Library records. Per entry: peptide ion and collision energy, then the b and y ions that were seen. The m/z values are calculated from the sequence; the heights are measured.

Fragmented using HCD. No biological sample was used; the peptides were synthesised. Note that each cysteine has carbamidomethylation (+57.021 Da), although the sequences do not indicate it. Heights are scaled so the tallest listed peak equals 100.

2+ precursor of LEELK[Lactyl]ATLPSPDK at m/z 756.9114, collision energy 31
147.113 13 y1
243.134 62 b2
262.140 6 y2
359.193 37 y3
372.177 62 b3
446.225 13 y4
485.261 4 b4
514.785 1 y9²⁺
543.277 78 y5
571.327 9 y10²⁺
577.819 2 b10²⁺
656.361 15 y6
685.377 8 b5
756.414 76 b6
757.409 100 y7
828.446 64 y8
857.461 2 b7
1028.562 47 y9
1141.646 14 y10
1154.630 5 b10
1270.689 21 y11

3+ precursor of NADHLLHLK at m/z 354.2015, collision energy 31
147.113 100 y1
186.087 21 b2
199.132 25 y3²⁺
255.674 5 y4²⁺
260.197 64 y2
312.216 11 y5²⁺
380.745 84 y6²⁺
397.256 56 y3
438.173 2 b4
438.259 72 y7²⁺
457.746 2 b8²⁺
473.777 53 y8²⁺
510.340 43 y4
551.257 3 b5
623.424 56 y5
664.341 1 b6
760.483 13 y6
875.510 1 y7

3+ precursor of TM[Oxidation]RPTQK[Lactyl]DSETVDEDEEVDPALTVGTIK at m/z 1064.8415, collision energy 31
147.113 15 y1
249.090 5 b2
361.245 1 y3
405.191 20 b3
418.266 35 y4
450.282 8 y9²⁺
507.795 3 y10²⁺
517.334 6 y5
523.750 1 b8²⁺
567.266 8 b9²⁺
603.292 5 b5
618.382 32 y6
631.788 4 b10²⁺
682.312 40 b11²⁺
731.350 12 b6
731.466 7 y7
731.846 2 b12²⁺
789.359 19 b13²⁺
802.503 8 y8
808.407 4 y15²⁺
853.880 7 b14²⁺
899.556 100 y9
911.394 1 b15²⁺
965.978 3 y18²⁺
975.915 8 b16²⁺
1014.583 60 y10
1030.500 4 y19²⁺
1040.437 7 b17²⁺
1046.494 10 b8
1113.651 32 y11
1131.529 3 y21²⁺
1133.526 11 b9
1242.694 17 y12
1262.568 19 b10
1363.616 9 b11
1371.737 4 y13
1462.684 13 b12
1486.764 6 y14
1577.711 2 b13
1706.754 1 b14
1730.833 3 y16
1821.781 1 b15
1930.949 4 y18

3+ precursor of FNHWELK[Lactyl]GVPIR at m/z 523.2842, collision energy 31
175.119 27 y1
193.132 19 y3²⁺
242.666 2 y4²⁺
262.119 1 b2
271.176 2 y5²⁺
288.203 5 y2
293.132 1 b4²⁺
357.653 2 b5²⁺
371.235 10 y6²⁺
385.256 92 y3
399.178 18 b3
414.195 1 b6²⁺
427.777 2 y7²⁺
484.324 10 y4
492.298 1 y8²⁺
514.253 4 b7²⁺
541.346 100 y5
542.764 1 b8²⁺
585.257 11 b4
592.298 1 b9²⁺
653.867 1 y10²⁺
710.888 1 y11²⁺
714.299 24 b5
741.462 19 y6
827.383 20 b6
854.546 2 y7
1027.500 3 b7
1084.521 8 b8
1169.668 1 y9
1183.589 1 b9
1280.642 1 b10

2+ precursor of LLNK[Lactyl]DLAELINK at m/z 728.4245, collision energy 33
147.113 62 y1
227.175 63 b2
261.156 100 y2
341.218 21 b3
374.240 39 y3
487.324 47 y4
541.334 14 b4
558.319 9 y9²⁺
598.350 4 b10²⁺
615.340 6 y10²⁺
616.366 33 y5
655.372 7 b11²⁺
656.361 14 b5
687.404 49 y6
769.445 4 b6
800.488 43 y7
915.515 87 y8
969.525 16 b8
1115.631 35 y9
1229.674 55 y10
1342.758 11 y11

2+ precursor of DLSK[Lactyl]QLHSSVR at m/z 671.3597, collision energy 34
175.119 91 y1
229.118 38 b2
274.187 6 y2
293.159 5 y5²⁺
316.150 10 b3
361.219 17 y3
448.251 76 y4
513.788 19 y8²⁺
557.304 54 y9²⁺
585.310 100 y5
613.846 25 y10²⁺
698.394 80 y6
757.409 5 b6
826.453 89 y7
894.468 6 b7
1026.569 36 y8
1113.601 51 y9

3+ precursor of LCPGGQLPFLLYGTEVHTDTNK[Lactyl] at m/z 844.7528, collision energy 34
110.071 28 y1²⁺
275.129 10 y4²⁺
558.762 9 y9²⁺
668.804 16 y11²⁺
903.949 30 y15²⁺
1015.469 27 y8
1050.017 19 b19²⁺
1116.517 22 y9
1130.068 25 y20²⁺
1173.538 100 y10
1336.602 100 y11
1449.686 56 y12
1562.770 13 y13
1806.891 62 y15

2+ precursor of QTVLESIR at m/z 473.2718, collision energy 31
175.119 35 y1
230.114 15 b2
252.642 1 y4²⁺
288.203 12 y2
309.184 12 y5²⁺
329.182 4 b3
358.719 1 y6²⁺
375.235 62 y3
504.278 100 y4
571.309 1 b5
617.362 100 y5
658.341 1 b6
716.430 77 y6
771.425 1 b7
817.478 16 y7